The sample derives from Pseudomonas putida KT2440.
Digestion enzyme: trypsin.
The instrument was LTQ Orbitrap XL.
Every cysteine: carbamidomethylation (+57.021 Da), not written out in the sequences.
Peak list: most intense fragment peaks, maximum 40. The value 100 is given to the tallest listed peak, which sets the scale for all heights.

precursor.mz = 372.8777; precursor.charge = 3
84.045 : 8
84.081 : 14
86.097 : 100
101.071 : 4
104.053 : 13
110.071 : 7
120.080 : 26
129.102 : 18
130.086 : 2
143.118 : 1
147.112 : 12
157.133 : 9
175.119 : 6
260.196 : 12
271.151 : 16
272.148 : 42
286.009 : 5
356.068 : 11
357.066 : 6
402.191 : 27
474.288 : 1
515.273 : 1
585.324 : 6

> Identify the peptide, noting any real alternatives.
#1 RNMIQVDLK	confident

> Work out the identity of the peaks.
imm. Q-17 84.045, imm. K-17 84.081, imm. L/I 86.097, imm. Q 101.071, imm. M 104.053, y1-18 129.102, y1-17 130.086, y1 147.112, y2 260.196, b2 271.151, b3 402.191, y4 474.288, b4 515.273, y5-17 585.324

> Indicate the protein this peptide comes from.
Small ribosomal subunit protein uS5 (rpsE, Q88QL8), residues 70 to 78.

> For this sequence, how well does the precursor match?
Computed m/z 372.8780, giving -0.8 ppm error.

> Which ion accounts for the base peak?
Ion: imm. L/I. m/z: 86.097. Corresponds to the immonium ion of leucine or isoleucine.

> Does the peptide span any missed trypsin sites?
The enzyme failed to cut after R1, giving a count of 1.